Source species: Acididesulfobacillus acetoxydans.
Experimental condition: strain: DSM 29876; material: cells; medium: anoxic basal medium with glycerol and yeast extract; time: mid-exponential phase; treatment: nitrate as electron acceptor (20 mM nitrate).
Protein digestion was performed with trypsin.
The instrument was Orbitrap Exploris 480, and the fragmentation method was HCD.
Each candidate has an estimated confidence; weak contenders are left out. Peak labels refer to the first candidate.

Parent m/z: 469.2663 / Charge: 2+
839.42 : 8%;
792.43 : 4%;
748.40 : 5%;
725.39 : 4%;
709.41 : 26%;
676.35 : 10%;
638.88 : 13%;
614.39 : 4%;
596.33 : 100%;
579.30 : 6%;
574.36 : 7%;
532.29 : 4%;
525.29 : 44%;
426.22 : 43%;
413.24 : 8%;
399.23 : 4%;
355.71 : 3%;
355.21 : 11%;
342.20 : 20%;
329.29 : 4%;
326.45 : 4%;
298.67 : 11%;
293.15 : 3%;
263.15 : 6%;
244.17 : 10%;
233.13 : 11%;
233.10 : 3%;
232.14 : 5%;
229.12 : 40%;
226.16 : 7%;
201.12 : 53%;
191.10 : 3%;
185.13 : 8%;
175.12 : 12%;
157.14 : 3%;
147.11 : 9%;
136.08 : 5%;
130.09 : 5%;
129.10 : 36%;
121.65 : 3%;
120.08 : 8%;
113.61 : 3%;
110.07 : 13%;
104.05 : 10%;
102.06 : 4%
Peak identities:
175.12: y1+
232.14: y2+
426.22: y4+
525.29: y5+
263.15: y5++
596.33: y6+
298.67: y6++
709.41: y7+
355.21: y7++
229.12: b2+
342.20: b3+
413.24: b4+
579.30: y6-NH3+
201.12: a2+
185.13: IA internal
110.07: Imm-H
Best match: DLIAVGHGR
Reliability: 99%
Not ruled out: none found
Mods: none
Chemical formula: C40H68N14O12
Mass error: +4.2 ppm
Share of listed intensity explained: 67%
Bond coverage: 6 of 8
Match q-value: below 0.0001
Protein: Glycosyltransferase family 36 (DEACI_2088, A0A8S0WYD3)
Taxon: Acididesulfobacillus acetoxydans
Observed mass: 936.518 Da
Order not fixed by the main ion series: D1-L2, G6-H7